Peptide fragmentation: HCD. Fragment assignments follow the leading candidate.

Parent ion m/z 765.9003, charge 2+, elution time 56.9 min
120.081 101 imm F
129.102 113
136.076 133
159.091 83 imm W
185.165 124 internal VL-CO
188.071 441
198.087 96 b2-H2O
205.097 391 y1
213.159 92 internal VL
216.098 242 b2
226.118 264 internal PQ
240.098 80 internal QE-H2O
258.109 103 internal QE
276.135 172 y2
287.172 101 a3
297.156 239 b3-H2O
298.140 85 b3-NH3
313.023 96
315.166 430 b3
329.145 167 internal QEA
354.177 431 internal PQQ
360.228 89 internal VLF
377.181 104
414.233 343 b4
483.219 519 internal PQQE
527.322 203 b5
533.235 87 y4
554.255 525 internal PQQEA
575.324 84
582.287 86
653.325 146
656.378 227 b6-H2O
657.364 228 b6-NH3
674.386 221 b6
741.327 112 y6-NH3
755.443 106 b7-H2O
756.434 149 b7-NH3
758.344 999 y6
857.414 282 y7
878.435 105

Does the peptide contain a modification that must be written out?
Negative.

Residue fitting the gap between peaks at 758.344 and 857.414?
With a residue mass of 99.068, valine (V) matches the gap of 99.070.

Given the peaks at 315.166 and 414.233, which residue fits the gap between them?
The separation is 99.067, consistent with valine (V) at residue mass 99.068.

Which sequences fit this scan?
* NTVVLFVPQQEAW (99%)

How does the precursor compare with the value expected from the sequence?
m/z calculated: 765.9012. Resulting error: -1.2 ppm.

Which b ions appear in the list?
b2, b3, b4, b5 and b6.